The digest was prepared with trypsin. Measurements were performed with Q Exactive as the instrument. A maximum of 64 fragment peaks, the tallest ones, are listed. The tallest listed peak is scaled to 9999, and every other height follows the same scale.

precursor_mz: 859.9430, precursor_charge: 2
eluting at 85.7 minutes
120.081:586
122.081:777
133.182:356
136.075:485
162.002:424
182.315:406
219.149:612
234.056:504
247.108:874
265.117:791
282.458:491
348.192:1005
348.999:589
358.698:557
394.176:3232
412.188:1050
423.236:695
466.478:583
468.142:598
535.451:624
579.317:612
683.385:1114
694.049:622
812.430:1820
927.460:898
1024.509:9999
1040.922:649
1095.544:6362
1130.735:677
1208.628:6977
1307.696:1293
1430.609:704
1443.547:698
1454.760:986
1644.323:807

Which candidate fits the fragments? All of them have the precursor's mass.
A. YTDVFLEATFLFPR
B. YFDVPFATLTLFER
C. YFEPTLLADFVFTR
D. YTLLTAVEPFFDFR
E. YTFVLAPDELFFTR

E. b and y ions matched: 2 for A, 0 for B, 1 for C, 2 for D and 11 for E.

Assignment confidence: secure, 99%
Ion assignments:
1024.51	y8
1208.63	y10
1095.54	y9
394.18	b3-H2O
812.43	y6
1307.70	y11
683.39	y5
412.19	b3
348.19	int(TFV)
1454.76	y12
927.46	y7
247.11	b2-H2O
265.12	b2
423.24	y3
120.08	imm(F)
136.08	imm(Y)